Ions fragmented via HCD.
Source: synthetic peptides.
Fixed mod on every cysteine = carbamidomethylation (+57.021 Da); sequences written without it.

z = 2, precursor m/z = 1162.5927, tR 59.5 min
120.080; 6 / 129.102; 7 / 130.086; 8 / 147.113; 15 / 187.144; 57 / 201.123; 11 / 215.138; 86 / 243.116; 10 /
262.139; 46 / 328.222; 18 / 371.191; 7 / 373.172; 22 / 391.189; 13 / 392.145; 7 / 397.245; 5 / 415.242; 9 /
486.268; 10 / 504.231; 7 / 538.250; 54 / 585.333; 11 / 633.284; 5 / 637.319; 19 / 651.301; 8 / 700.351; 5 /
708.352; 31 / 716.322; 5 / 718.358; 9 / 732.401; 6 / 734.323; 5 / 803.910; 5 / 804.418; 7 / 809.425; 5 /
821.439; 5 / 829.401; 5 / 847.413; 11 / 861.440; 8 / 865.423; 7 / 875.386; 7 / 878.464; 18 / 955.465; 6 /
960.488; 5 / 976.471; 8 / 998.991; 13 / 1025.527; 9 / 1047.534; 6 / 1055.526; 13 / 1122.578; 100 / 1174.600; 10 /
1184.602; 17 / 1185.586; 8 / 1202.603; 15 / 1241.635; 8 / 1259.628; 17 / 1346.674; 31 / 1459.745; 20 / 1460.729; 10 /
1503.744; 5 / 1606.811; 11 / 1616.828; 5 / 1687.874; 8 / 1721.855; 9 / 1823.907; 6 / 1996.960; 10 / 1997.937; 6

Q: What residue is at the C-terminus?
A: It is lysine (K).

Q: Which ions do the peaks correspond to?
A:
147.113	y1 +K
262.139	y2 +D
538.250	y4 +FE
637.319	y5 +V
708.352	y6 +A
821.439	y7 +I
878.464	y8 +G
1025.527	y9 +F
1122.578	y10 +P
1259.628	y11 +H
1346.674	y12 +S
1459.745	y13 +L
1606.811	y14 +F
803.910	y14^2
1721.855	y15 +D
861.440	y15^2
955.465	y17^2 +ST
1996.960	y18 +S
998.991	y18^2
1055.526	y19^2 +I
215.138	b2 +TL
328.222	b3 +I
718.358	b7
865.423	b8 +F
1202.603	b11 +LSH
1503.744	b14 +PFG
1616.828	b15 +I
1687.874	b16 +A
129.102	y1-H2O
130.086	y1-NH3
373.172	y3-H2O
804.418	y7-NH3
1241.635	y11-H2O
397.245	b4-H2O
700.351	b7-H2O
847.413	b8-H2O
960.488	b9-H2O
1047.534	b10-H2O
1184.602	b11-H2O
187.144	a2
1174.600	a11
201.123	IS internal
392.145	FED internal
486.268	PFGIA internal
120.080	Imm-F

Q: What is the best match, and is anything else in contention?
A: TLISSTDFLSHPFGIAVFEDK
ID confidence: confident, 99%

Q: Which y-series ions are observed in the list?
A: y1, y2, y4, y5, y6, y7, y8, y9, y10, y11, y12, y13, y14, y15, y17, y18 and y19.

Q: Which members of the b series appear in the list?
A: b2, b3, b7, b8, b11, b14, b15 and b16.

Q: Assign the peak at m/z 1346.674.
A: m/z: 1346.674 | Ion: y12 | Description: the last 12 residues (SHPFGIAVFEDK), charge 1+